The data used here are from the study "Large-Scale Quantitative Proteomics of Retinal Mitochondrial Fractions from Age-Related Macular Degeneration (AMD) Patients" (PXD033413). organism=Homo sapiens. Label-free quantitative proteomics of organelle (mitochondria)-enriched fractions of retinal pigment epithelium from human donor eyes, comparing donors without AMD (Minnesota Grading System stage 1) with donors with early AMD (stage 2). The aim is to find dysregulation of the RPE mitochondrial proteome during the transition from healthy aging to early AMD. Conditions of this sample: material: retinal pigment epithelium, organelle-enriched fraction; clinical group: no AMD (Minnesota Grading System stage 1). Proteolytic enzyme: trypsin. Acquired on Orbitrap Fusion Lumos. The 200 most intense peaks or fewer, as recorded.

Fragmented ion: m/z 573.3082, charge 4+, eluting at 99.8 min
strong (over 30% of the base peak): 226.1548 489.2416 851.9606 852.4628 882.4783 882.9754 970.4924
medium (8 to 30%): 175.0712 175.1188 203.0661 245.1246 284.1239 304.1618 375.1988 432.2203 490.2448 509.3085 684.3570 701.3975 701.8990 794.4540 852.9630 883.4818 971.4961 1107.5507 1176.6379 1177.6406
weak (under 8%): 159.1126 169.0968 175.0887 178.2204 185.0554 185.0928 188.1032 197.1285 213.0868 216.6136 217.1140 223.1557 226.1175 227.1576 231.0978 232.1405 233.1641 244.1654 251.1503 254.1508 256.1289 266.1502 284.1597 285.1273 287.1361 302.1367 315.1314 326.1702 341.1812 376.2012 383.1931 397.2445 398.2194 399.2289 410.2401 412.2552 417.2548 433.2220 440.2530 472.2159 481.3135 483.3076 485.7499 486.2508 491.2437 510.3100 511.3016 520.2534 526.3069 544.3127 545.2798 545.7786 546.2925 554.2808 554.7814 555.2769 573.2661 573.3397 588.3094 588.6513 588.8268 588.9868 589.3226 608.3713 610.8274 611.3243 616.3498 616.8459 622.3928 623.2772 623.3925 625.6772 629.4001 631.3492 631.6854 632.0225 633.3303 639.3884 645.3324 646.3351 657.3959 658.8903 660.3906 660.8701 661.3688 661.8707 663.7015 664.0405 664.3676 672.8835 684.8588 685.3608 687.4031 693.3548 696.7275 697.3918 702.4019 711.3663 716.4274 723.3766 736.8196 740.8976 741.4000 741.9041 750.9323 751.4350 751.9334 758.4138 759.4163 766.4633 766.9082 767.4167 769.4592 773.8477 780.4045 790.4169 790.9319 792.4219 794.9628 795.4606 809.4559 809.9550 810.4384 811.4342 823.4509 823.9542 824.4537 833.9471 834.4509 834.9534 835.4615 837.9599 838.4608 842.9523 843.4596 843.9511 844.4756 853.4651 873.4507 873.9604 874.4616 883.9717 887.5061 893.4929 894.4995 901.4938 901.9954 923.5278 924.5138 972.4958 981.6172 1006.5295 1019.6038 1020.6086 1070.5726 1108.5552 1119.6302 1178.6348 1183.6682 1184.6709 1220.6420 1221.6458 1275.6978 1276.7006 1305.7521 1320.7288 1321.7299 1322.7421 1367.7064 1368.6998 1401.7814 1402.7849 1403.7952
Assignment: DSVPKPSVLFLHPDLGVGGAER, probability 99%
PTMs: none
Elemental formula: C103H164N28O31
Intensity explained: 79%
Backbone bonds with an ion: 20 of 21
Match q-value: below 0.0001
Measured neutral mass: 2289.204 Da
Stretches of unproven order: D1-S2
Marked peaks: 175.1188 is y1, 304.1618 is y2, 375.1988 is y3, 188.1032 is y3 2+, 432.2203 is y4, 216.6136 is y4 2+, 489.2416 is y5, 245.1246 is y5 2+, 588.3094 is y6, 645.3324 is y7, 758.4138 is y8, 873.4507 is y9, 970.4924 is y10, 485.7499 is y10 2+, 1107.5507 is y11, 554.2808 is y11 2+, 1220.6420 is y12, 610.8274 is y12 2+, 1367.7064 is y13, 684.3570 is y13 2+, 740.8976 is y14 2+, 833.9471 is y16 2+, 882.4783 is y17 2+, 588.6513 is y17 3+, 631.3492 is y18 3+, 663.7015 is y19 3+, 696.7275 is y20 3+, 203.0661 is b2, 302.1367 is b3, 711.3663 is b7, 810.4384 is b8, 923.5278 is b9, 1183.6682 is b11, 1320.7288 is b12, 660.8701 is b12 2+, 766.9082 is b14 2+, 823.4509 is b15 2+, 851.9606 is b16 2+, 901.4938 is b17 2+, 287.1361 is y2-NH3, 472.2159 is y5-NH3, 545.2798 is y11-H2O 2+, 185.0554 is b2-H2O, 284.1239 is b3-H2O, 693.3548 is b7-H2O, 792.4219 is b8-H2O, 842.9523 is b16-H2O 2+, 175.0712 is a2, 185.0928 is int(PS), 197.1285 is int(VP), 213.0868 is int(PD), 223.1557 is int(LH-CO), 226.1548 is int(PK), 251.1503 is int(LH), 266.1502 is int(SVP-H2O), 284.1597 is int(SVP), 315.1314 is int(GGAE), 326.1702 is int(PDL), 383.1931 is int(PDLG), 397.2445 is int(PSVL), 398.2194 is int(FLH), 410.2401 is int(PKPS), 412.2552 is int(SVPK), 509.3085 is int(PKPSV), 511.3016 is int(LFLH), 544.3127 is int(PSVLF), 622.3928 is int(PKPSVL), 657.3959 is int(PSVLFL), 217.1140 is y4 2+ M+1, 227.1576 is int(PK) M+1, 285.1273 is b3-H2O M+1, 376.2012 is y3 M+1, 433.2220 is y4 M+1, 486.2508 is y10 2+ M+1, 490.2448 is y5 M+1, 491.2437 is y5 M+2, 510.3100 is int(PKPSV) M+1, 545.7786 is y11-H2O 2+ M+1, 554.7814 is y11 2+ M+1, 588.9868 is y17 3+ M+1, 589.3226 is y17 3+ M+2, 611.3243 is y12 2+ M+1, 623.3925 is int(PKPSVL) M+1, 631.6854 is y18 3+ M+1, 632.0225 is y18 3+ M+2, 646.3351 is y7 M+1, 661.3688 is b12 2+ M+1, 661.8707 is b12 2+ M+2, 664.0405 is y19 3+ M+1, 684.8588 is y13 2+ M+1, 685.3608 is y13 2+ M+2, 741.4000 is y14 2+ M+1, 741.9041 is y14 2+ M+2, 759.4163 is y8 M+1, 767.4167 is b14 2+ M+1, 823.9542 is b15 2+ M+1, 824.4537 is b15 2+ M+2, 834.4509 is y16 2+ M+1, 834.9534 is y16 2+ M+2, 835.4615 is y16 2+ M+3, 843.4596 is b16-H2O 2+ M+1, 852.4628 is b16 2+ M+1, 852.9630 is b16 2+ M+2, 853.4651 is b16 2+ M+3, 874.4616 is y9 M+1, 882.9754 is y17 2+ M+1, 883.4818 is y17 2+ M+2, 901.9954 is b17 2+ M+1, 971.4961 is y10 M+1, 972.4958 is y10 M+2, 1108.5552 is y11 M+1, 1184.6709 is b11 M+1, 1221.6458 is y12 M+1, 1321.7299 is b12 M+1, 1322.7421 is b12 M+2, 1368.6998 is y13 M+1